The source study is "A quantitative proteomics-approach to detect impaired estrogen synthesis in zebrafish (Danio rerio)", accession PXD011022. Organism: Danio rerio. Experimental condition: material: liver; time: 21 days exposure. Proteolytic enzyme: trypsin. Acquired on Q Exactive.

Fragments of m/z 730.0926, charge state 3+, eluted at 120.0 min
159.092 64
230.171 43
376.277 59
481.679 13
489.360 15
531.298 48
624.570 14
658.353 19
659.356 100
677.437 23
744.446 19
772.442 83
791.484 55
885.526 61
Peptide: [TMT6plex]-VSDQIIINWVNSTLK[TMT6plex]
How sure: very high
Elemental formula: C94[13C]8H168N22[15N]2O28
Precursor mass error: -5.0 ppm
Matched intensity: 93%
Cleavages seen: 8 of 14
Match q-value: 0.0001
Protein match: Plastin-1 isoform X1 (pls1, A0AC58GG63)
Organism: Danio rerio
Matched peaks: 376.277 is y1; 489.360 is y2; 677.437 is y4; 791.484 is y5; 531.298 is b3; 659.356 is b4; 772.442 is b5; 885.526 is b6; 744.446 is a5; 159.092 is imm. W; 230.171 is whole tag